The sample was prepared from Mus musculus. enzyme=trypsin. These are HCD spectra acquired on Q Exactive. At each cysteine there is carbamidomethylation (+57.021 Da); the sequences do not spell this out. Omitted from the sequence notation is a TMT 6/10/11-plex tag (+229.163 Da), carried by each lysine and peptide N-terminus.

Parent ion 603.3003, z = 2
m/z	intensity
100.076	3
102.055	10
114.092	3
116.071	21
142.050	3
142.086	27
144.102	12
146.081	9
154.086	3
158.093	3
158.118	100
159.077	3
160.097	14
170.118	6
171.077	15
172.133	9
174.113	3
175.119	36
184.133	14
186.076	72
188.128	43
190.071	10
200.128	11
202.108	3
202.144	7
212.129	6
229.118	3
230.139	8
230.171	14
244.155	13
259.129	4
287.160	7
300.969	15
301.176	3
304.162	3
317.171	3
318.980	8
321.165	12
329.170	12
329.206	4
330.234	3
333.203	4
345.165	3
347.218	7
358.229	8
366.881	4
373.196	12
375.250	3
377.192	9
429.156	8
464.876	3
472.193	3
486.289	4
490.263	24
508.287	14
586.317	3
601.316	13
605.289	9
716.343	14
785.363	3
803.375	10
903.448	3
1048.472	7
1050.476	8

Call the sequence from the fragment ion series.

From precursor m/z 603.3003 and charge 2+, the neutral mass comes to 1204.586 Da.

The y series goes from the C-terminus, and its starting value is water plus a proton (19.018):
y1 175.119: +156.101 = R
y2 304.162: +129.043 = E
y4 490.263: +186.101 = possibly S + V
y5 605.289: +115.026 = D
Intact peptide (MH+) less the final y ion: 600.30 = a gap, not read here

b-ion series, N-terminus onward, starting at 1.007 (a proton):
b1 358.229: +357.222 = Q with the terminal +229.16
b2 486.289: +128.060 = Q
b3 601.316: +115.027 = D
b4 716.343: +115.027 = D
b5 803.375: +87.032 = S
(MH+ - H2O) less the final b ion: 384.21 = a gap, not read here

The complement of y 304.162 lies 99.06 from b 803.375: V

This spectrum was matched to QQDDSVER, which has a computed mass of 1204.589 Da.

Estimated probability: 99%
What each peak is: 102.055 (E immonium); 158.093 (y1-NH3); 175.119 (y1); 230.171 (cleaved tag); 304.162 (y2); 330.234 (a1); 358.229 (b1); 486.289 (b2); 490.263 (y4); 601.316 (b3); 605.289 (y5); 716.343 (b4); 785.363 (b5-H2O); 803.375 (b5)